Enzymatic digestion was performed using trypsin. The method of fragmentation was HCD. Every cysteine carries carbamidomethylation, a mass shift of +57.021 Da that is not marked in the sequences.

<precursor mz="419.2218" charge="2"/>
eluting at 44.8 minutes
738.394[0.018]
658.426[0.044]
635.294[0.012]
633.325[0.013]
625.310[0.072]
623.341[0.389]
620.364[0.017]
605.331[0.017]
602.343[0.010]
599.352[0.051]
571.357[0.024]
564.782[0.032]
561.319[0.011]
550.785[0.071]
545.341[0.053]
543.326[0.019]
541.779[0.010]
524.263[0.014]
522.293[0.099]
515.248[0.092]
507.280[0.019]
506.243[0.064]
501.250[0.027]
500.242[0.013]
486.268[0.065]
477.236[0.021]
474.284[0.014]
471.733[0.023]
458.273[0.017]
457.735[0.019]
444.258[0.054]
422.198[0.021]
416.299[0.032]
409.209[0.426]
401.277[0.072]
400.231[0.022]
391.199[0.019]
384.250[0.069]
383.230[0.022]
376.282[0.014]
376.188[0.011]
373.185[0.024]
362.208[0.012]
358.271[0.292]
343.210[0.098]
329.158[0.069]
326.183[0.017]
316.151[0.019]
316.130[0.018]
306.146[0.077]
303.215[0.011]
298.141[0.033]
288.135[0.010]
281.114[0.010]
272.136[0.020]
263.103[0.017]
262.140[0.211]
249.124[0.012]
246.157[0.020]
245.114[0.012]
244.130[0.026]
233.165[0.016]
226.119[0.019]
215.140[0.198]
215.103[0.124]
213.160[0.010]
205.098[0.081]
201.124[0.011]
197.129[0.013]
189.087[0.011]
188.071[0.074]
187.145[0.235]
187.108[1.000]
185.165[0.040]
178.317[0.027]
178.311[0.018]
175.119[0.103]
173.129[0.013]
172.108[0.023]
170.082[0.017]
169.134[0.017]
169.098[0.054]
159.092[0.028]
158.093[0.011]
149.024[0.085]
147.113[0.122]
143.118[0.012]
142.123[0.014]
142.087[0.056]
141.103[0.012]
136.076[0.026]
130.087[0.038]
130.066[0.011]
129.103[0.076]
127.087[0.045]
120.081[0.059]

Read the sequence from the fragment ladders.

The precursor's neutral mass is 836.429 Da, given m/z 419.2218 and charge 2+.

The y-ion series, read from the C-terminus, with a start of 19.018 (water plus a proton):
y1 147.113: +128.095 = K
y2 262.140: +115.027 = D
y3 409.209: +147.069 = F
y4 522.293: +113.084 = L/I
y5 623.341: +101.048 = T
MH+ - last y ion: 214.10 = perhaps D + V (order unknown)

We read the b series from the N-terminus, starting from a proton (1.007):
b2 215.103: +214.096 = perhaps D + V (order unknown)
b3 316.151: +101.048 = T

That gives [214.096 Da]TLFDK; these steps do not settle the rest. L stands for leucine or isoleucine, which have the same mass.

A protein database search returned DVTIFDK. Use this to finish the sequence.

The gap of 214.096 is DV, calculated 214.095.
The whole peptide comes to 836.428 Da, against 836.429 measured.

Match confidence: 0.98
Ions assigned: 120.081 Imm-F; 129.103 y1-H2O+; 130.087 y1-NH3+; 147.113 y1+; 173.129 VT-CO internal; 187.108 a2+; 187.145 TI-CO internal; 197.129 TI-H2O internal; 201.124 VT internal; 215.103 b2+; 215.140 TI internal; 244.130 y2-H2O+; 245.114 y2-NH3+; 262.140 y2+; 263.103 FD internal; 298.141 b3-H2O+; 316.151 b3+; 362.208 TIF internal; 376.188 IFD internal; 391.199 y3-H2O+; 409.209 y3+; 477.236 TIFD internal; 522.293 y4+; 605.331 y5-H2O+; 623.341 y5+